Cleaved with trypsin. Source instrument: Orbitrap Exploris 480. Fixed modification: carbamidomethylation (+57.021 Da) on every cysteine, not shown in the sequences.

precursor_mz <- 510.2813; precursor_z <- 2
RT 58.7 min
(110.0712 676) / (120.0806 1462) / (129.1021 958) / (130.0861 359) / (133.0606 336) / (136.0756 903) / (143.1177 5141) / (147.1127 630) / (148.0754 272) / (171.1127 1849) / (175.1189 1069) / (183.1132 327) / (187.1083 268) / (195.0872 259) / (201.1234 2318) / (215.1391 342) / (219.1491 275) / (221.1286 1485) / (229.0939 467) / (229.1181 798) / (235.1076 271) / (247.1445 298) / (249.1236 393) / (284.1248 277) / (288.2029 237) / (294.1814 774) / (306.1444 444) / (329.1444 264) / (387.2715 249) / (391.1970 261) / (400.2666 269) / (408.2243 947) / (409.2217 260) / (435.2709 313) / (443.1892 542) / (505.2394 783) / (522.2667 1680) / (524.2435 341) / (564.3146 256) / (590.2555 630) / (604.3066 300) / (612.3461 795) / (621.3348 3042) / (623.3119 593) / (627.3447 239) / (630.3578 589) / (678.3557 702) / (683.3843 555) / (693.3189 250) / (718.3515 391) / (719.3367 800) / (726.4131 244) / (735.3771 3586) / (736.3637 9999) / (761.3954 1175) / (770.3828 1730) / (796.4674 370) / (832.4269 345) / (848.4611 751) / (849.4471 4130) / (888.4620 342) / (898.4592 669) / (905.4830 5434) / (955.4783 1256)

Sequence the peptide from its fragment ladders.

With a charge of 2+, the precursor at m/z 510.2813 amounts to 1018.548 Da as a neutral molecule.

Stepping through the y ions from the C-terminus, beginning from water plus a proton (19.018):
y1 147.1127: +128.0949 = K
y2 294.1814: +147.0687 = F
y3 408.2243: +114.0429 = N
y4 522.2667: +114.0424 = N
y5 621.3348: +99.0681 = V
y6 736.3637: +115.0289 = D
y7 849.4471: +113.0834 = L/I
Delta mass, final y ion to intact peptide (MH+): 170.11 = a mass that would fit A + V, or G + L/I

Together the steps give [170.11]LDVNNFK, with each open stretch written as its mass. L stands for leucine or isoleucine, which have the same mass.

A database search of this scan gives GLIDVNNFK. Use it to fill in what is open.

GL weighs 170.106, for the gap of 170.11.
The whole peptide comes to 1018.545 Da, against 1018.548 measured.

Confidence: firm
Assignments: {"immonium F": 120.0806, "y1-H2O": 129.1021, "y1-NH3": 130.0861, "a2": 143.1177, "y1": 147.1127, "b2": 171.1127, "int(ID-CO)": 201.1234, "int(NN)": 229.0939, "int(ID)": 229.1181, "y2": 294.1814, "int(DVN)": 329.1444, "y3-NH3": 391.1970, "y3": 408.2243, "int(DVNN)": 443.1892, "y4-NH3": 505.2394, "y4": 522.2667, "y5-NH3": 604.3066, "y5": 621.3348, "y6-H2O": 718.3515, "y6-NH3": 719.3367, "y6": 736.3637, "y7-NH3": 832.4269, "y7": 849.4471}